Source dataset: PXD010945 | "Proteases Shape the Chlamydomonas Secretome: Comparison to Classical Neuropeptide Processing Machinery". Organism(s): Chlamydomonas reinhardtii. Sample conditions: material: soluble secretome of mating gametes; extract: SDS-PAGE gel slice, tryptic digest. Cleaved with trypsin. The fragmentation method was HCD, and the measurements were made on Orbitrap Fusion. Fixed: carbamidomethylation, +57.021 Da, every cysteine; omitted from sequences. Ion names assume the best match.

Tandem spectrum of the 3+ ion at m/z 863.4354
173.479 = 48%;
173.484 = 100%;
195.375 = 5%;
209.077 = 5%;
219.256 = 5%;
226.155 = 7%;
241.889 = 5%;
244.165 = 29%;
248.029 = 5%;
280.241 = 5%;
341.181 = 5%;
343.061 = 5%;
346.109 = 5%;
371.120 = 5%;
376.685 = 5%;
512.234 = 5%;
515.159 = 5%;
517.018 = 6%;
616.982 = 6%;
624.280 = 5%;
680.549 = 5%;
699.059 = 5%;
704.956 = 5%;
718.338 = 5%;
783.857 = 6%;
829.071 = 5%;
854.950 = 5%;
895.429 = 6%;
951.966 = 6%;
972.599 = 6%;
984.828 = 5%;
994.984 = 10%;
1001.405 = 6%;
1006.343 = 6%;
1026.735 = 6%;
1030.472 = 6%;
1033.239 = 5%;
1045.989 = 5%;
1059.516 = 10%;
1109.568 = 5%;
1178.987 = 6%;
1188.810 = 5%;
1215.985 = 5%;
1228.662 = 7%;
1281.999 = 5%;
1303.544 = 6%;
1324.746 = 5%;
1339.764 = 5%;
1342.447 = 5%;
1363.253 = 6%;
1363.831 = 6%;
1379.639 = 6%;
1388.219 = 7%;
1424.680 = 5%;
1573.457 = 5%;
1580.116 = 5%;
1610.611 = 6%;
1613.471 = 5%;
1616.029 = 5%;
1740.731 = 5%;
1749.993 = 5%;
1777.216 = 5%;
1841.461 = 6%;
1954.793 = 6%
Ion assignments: 226.155 y2-H2O, 244.165 y2, 341.181 b4-H2O, 718.338 y6, 994.984 y18 2+, 1228.662 y11
Leading candidate: GLTSLQSLDVDACPLATKPDFDPK
Estimated probability: 60%
Other candidates: other 40%
Observed mass: 2587.284 Da